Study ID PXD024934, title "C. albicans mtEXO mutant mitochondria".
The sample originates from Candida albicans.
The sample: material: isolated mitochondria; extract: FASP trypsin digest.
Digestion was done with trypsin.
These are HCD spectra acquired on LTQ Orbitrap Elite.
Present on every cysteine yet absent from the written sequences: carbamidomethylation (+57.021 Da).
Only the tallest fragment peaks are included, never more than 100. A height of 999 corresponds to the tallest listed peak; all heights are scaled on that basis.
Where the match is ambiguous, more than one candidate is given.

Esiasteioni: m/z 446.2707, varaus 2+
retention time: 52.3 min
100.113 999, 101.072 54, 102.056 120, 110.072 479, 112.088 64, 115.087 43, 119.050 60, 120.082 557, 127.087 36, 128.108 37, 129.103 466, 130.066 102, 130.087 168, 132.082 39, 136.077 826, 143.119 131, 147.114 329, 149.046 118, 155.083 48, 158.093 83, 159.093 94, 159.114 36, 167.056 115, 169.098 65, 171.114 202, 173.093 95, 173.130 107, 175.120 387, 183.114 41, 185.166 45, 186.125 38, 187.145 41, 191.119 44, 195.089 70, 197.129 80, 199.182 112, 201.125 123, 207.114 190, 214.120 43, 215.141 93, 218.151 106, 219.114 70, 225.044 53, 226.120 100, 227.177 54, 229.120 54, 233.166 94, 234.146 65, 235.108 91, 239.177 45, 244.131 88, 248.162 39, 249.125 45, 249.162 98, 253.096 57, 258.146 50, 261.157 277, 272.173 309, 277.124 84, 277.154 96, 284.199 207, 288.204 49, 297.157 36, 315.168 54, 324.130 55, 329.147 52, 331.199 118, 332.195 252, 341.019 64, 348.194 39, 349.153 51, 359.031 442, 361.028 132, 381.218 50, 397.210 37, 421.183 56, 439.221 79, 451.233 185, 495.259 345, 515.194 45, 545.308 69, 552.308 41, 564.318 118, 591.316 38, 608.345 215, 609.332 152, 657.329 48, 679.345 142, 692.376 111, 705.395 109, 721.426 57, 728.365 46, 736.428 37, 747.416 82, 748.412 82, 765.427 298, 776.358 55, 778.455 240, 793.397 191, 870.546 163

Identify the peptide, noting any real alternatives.
IGIIYANK
Posterior probability: 99%
Alternatives: none

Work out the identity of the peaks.
- y1-H2O, 129.103
- y1-NH3, 130.087
- imm(Y), 136.077
- a2, 143.119
- y1, 147.114
- b2, 171.114
- y2-NH3, 244.131
- y2, 261.157
- b3, 284.199
- y3-NH3, 315.168
- y3, 332.195
- int. IYA, 348.194
- int. YAN, 349.153
- y7-NH3^2, 381.218
- y4, 495.259
- y5-NH3, 591.316
- y5, 608.345
- y6, 721.426
- y7, 778.455

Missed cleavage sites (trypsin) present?
There are none.

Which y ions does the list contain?
y1, y2, y3, y4, y5, y6 and y7.